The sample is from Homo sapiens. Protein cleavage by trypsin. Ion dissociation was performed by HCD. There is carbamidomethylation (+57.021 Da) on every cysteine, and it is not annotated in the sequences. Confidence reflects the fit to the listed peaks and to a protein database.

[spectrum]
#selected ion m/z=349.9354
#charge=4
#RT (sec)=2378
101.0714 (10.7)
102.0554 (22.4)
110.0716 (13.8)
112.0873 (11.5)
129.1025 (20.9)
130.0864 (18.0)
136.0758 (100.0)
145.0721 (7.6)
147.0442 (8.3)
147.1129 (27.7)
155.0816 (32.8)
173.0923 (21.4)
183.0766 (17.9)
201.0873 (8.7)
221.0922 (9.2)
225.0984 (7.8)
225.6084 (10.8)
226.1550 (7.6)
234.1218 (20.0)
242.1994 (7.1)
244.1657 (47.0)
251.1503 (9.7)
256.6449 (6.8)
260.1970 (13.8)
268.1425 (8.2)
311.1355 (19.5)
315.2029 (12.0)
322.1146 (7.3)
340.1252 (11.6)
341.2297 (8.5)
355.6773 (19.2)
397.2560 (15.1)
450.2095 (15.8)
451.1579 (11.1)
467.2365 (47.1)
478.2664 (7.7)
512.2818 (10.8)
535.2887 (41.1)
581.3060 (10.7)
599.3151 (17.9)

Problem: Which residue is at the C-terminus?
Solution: Lysine, i.e. K.

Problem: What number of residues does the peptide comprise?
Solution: Its length is 12 residues.

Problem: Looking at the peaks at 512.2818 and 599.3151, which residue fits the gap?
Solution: It works out to 87.0333, which fits serine (S) (residue mass 87.0320).

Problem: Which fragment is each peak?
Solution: 101.0714 -> imm Q, 102.0554 -> a1, 110.0716 -> imm H, 112.0873 -> imm R-NH3, 129.1025 -> y1-H2O, 130.0864 -> y1-NH3, 147.1129 -> y1, 173.0923 -> a2, 183.0766 -> b2-H2O, 201.0873 -> b2, 234.1218 -> b4-H2O++, 251.1503 -> internal HI, 256.6449 -> y4++, 260.1970 -> y2, 311.1355 -> b3-H2O, 322.1146 -> internal SN[Deamidated]H-H2O, 340.1252 -> internal SN[Deamidated]H, 341.2297 -> internal RIA, 355.6773 -> y6-H2O++, 397.2560 -> y3, 467.2365 -> b4-H2O, 512.2818 -> y4, 581.3060 -> b5-NH3, 599.3151 -> y5

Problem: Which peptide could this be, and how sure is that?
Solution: EAQRIAESN[Deamidated]HIK, probability 99%

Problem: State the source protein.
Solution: Alpha-actinin-4 (ACTN4, O43707), residues 593 to 604.

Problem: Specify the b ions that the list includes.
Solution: b2.

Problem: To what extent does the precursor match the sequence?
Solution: The error is +1.3 ppm, given a calculated m/z of 349.9349.

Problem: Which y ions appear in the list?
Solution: y1, y2, y3, y4 and y5.